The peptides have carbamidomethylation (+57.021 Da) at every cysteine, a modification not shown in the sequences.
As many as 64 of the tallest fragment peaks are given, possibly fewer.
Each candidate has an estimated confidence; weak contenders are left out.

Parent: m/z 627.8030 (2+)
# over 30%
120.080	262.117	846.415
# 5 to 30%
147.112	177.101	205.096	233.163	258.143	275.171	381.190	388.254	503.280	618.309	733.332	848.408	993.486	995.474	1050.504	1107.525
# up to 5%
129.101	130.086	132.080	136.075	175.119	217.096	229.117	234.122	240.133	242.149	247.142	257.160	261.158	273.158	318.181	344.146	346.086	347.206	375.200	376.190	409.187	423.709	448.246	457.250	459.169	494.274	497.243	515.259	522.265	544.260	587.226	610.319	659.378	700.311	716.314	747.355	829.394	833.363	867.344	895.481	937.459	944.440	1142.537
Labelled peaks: 147.112 = y1, 275.171 = y2, 388.254 = y3, 503.280 = y4, 618.309 = y5, 733.332 = y6, 846.415 = y7, 423.709 = y7++, 993.486 = y8, 497.243 = y8++, 1050.504 = y9, 1107.525 = y10, 205.096 = b2, 262.117 = b3, 409.187 = b4, 522.265 = b5, 867.344 = b8, 129.101 = y1-H2O, 130.086 = y1-NH3, 257.160 = y2-H2O, 258.143 = y2-NH3, 716.314 = y6-NH3, 829.394 = y7-NH3, 177.101 = a2, 234.122 = a3, 381.190 = a4, 494.274 = a5, 229.117 = int(LD), 233.163 = int(FL-CO), 242.149 = int(LQ), 261.158 = int(FL), 318.181 = int(GFL), 344.146 = int(LDD), 346.086 = int(DDD), 375.200 = int(GGFL), 459.169 = int(LDDD), 120.080 = immonium F
Match: FGGFLDDDLQK
Match confidence: 99%
Mods: none | Error: -1.1 ppm | Intensity explained: 89% | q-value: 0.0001 | Source protein: FACT complex subunit ssrp1-B (hmg-3, O01683) | Protein positions: 73-83 | Organism: Caenorhabditis elegans | Measured neutral mass: 1253.591 Da | Order not fixed by the main ion series: none

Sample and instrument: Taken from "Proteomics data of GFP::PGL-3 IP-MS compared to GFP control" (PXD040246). The sample was sourced from Caenorhabditis elegans. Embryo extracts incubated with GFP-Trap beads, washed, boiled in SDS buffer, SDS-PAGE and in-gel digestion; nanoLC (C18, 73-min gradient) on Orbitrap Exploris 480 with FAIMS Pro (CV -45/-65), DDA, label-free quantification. Proteins were proteolysed with trypsin. Instrument used: Orbitrap Exploris 480. Fragmentation used: HCD.